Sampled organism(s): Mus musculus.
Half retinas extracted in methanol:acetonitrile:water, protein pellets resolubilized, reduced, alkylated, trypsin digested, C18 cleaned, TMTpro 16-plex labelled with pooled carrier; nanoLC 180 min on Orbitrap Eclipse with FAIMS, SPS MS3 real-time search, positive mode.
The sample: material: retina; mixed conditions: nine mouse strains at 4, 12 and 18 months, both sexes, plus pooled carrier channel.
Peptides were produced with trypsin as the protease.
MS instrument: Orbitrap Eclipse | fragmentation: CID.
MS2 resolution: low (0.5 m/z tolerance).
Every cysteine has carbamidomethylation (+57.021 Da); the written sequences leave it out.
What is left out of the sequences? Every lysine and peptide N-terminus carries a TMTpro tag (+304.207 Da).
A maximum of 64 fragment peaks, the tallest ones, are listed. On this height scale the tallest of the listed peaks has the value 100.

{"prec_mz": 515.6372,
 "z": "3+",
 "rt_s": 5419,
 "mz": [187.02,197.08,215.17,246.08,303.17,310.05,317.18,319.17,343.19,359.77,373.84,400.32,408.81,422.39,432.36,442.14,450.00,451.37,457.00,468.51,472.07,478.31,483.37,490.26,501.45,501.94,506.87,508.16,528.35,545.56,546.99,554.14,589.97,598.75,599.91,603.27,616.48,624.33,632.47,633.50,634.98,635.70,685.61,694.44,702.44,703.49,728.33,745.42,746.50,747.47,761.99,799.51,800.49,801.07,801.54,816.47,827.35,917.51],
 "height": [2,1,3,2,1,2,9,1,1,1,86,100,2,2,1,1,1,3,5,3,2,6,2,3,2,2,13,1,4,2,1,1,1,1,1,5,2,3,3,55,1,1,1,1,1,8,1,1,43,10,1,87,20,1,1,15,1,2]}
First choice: TNIIPVIEDAR
Probability: 70%
Also possible: TNIIPVLEDAR 30%
Measured neutral mass: 1543.890 Da
Fragment assignments (top candidate):
b3++: 317.18
b4++: 373.84
y7++: 400.32
y8++: 457.00
b6++: 472.07
y4: 490.26
b7++: 528.35
y5: 603.27
b3-NH3: 616.48
b3: 633.50
b4: 746.50
b4 13C: 747.47
y7: 799.51
y7 13C: 800.49